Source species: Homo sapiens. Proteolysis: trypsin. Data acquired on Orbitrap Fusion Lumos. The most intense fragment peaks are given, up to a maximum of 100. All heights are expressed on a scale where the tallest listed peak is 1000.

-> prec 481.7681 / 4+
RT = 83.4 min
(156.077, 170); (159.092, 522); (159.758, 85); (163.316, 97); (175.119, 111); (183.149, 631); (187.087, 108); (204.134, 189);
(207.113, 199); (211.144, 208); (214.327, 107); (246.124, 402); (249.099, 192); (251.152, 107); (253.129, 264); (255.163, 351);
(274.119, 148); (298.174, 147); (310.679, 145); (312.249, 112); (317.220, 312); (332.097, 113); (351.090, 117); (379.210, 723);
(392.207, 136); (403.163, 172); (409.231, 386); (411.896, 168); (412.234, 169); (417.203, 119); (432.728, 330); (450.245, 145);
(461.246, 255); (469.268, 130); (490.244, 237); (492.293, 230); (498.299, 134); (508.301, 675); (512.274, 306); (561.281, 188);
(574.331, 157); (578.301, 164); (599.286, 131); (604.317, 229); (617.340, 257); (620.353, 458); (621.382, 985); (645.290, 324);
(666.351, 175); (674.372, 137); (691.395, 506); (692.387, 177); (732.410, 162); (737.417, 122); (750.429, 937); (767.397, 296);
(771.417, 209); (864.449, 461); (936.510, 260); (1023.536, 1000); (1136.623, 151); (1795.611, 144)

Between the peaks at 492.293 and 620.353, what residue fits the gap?
Difference 128.060, in line with glutamine (Q) (residue mass 128.059).

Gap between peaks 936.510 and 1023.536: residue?
Here the gap is 87.026, a match for serine (S) with its residue mass of 87.032.

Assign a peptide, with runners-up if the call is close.
LQHIQAPLSWELVRPH
Certainty: firm, 99%

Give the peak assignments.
{"y1 +H": 156.077, "y2 +P": 253.129, "y3 +R": 409.231, "y4 +V": 508.301, "y5 +L": 621.382, "y6 +E": 750.429, "y7 +W": 936.510, "y8 +S": 1023.536, "y8++": 512.274, "y9 +L": 1136.623, "y10++ +P": 617.340, "y10+++": 411.896, "b3 +LQH": 379.210, "b4 +I": 492.293, "b5 +Q": 620.353, "b5++": 310.679, "b6 +A": 691.395, "y3-NH3": 392.207, "y6-H2O": 732.410, "b6-NH3": 674.372, "b7-NH3": 771.417, "PL-CO internal": 183.149, "PL internal": 211.144, "SW-CO internal": 246.124, "HI internal": 251.152, "SW internal": 274.119, "PLS internal": 298.174, "SWE internal": 403.163, "HIQA internal": 450.245, "imm(W)": 159.092, "y10+++ 13C": 412.234}

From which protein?
Thiol S-methyltransferase TMT1A (TMT1A, Q9H8H3), residues 222 to 237.

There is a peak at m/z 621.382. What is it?
The peak at m/z 621.382 comes from y5, that is, the last 5 residues (LVRPH), charge 1+.